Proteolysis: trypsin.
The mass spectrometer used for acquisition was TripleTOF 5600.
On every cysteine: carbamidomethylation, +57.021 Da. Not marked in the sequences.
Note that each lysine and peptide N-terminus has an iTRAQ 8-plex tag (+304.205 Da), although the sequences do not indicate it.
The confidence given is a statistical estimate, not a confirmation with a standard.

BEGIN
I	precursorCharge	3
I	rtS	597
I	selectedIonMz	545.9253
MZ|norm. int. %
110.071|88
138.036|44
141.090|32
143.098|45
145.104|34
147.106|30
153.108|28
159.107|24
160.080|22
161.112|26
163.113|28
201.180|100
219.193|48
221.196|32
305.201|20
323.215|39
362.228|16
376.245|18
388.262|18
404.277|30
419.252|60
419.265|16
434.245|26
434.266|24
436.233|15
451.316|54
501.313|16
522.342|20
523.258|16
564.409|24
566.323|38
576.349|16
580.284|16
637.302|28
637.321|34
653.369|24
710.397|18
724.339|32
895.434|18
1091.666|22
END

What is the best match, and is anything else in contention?
GGFSGDSSGGSGFGR
Estimated confidence: almost certain, 99%

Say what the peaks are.
436.233 y4+, 523.258 y5+, 580.284 y6+, 637.302 y7+, 724.339 y8+, 362.228 b1+, 419.252 b2+, 566.323 b3+, 653.369 b4+